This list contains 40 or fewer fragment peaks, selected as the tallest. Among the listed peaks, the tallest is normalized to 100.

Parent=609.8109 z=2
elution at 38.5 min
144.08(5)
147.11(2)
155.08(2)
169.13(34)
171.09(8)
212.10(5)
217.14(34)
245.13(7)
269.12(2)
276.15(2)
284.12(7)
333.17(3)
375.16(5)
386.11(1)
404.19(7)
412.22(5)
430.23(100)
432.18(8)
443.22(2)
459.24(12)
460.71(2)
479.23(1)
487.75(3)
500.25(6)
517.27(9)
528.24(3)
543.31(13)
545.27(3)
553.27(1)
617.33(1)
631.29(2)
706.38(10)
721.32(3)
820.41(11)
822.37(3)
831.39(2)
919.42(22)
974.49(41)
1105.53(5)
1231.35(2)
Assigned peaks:
m/z 147.11: y1
m/z 276.15: y2
m/z 333.17: y3
m/z 430.23: y4
m/z 543.31: y5
m/z 706.38: y6
m/z 820.41: y7
m/z 459.24: y8^2
m/z 974.49: y9
m/z 487.75: y9^2
m/z 1105.53: y10
m/z 553.27: y10^2
m/z 245.13: b2
m/z 412.22: y4-H2O
m/z 479.23: y9-NH3^2
m/z 217.14: a2
m/z 155.08: internal-GP
m/z 212.10: internal-PN
m/z 269.12: internal-GPN
m/z 284.12: internal-PGE
m/z 375.16: internal-PNY
m/z 432.18: internal-GPNY
Top hit: IMGPNYIPGEK (prob. 99%)
Chemical formula: C55H87N13O16S
Intensity explained: 71%
Bonds covered: 10 of 10
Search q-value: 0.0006
Protein match: Elongation factor 2 (LOS1, Q9ASR1)
Residues: 411-421
Species: Arabidopsis thaliana
Neutral mass: 1217.607 Da

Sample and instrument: Sample source (organism): Arabidopsis thaliana. For digestion, trypsin was used.